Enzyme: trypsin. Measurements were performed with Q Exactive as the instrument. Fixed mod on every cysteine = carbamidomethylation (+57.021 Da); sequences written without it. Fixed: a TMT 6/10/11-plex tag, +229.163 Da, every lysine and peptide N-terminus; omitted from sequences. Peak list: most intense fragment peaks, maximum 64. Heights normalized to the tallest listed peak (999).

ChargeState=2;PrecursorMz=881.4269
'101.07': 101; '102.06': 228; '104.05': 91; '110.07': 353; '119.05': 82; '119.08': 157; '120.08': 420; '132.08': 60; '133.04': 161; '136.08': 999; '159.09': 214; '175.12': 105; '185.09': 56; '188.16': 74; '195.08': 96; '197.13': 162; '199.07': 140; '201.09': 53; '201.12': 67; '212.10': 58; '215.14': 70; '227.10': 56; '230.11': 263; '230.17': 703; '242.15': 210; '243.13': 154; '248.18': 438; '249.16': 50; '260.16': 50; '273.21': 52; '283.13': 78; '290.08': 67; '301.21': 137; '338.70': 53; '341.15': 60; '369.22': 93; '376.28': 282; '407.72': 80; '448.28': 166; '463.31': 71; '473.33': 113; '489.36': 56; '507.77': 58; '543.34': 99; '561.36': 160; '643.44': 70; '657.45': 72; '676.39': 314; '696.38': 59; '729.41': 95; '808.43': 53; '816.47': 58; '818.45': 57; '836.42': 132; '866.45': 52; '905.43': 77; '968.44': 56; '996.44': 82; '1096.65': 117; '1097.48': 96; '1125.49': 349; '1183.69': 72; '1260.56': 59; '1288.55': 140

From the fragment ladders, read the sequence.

The precursor at m/z 881.4269 with charge 2+ has a neutral mass of 1760.839 Da.

b-ion series, N-terminus onward, starting at 1.007 (a proton):
b1 301.21: +300.20 = A with the terminal +229.16
b2 448.28: +147.07 = F
b3 561.36: +113.08 = L/I
b4 676.39: +115.03 = D
b5 836.42: +160.03 = C(+57.02)
b6 996.44: +160.02 = C(+57.02)
b7 1125.49: +129.05 = E
b8 1288.55: +163.06 = Y
Going from the last b ion to the whole peptide (MH+ minus water): 455.29 = residues left unassigned

That gives AFLDCCEY[455.29]; these steps do not settle the rest. L is written for L/I.

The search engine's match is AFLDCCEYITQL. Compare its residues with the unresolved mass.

ITQL weighs 455.274, for the gap of 455.29.
Its calculated mass is 1760.832 Da, and the precursor gives 1760.839.

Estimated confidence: confident, 99%
Annotated peaks:
| m/z | ion |
|---|---|
| 136.08 | immonium Y |
| 230.17 | cleaved tag |
| 120.08 | immonium F |
| 1125.49 | b7 |
| 676.39 | b4 |
| 102.06 | immonium E |
| 242.15 | y2-H2O |
| 448.28 | b2 |
| 133.04 | immonium C(cam) |
| 561.36 | b3 |
| 243.13 | y2-NH3 |
| 1288.55 | b8 |
| 301.21 | b1 |
| 836.42 | b5 |
| 101.07 | immonium Q |
| 996.44 | b6 |
| 1260.56 | a8 |
| 808.43 | a5 |
| 273.21 | a1 |
| 260.16 | y2 |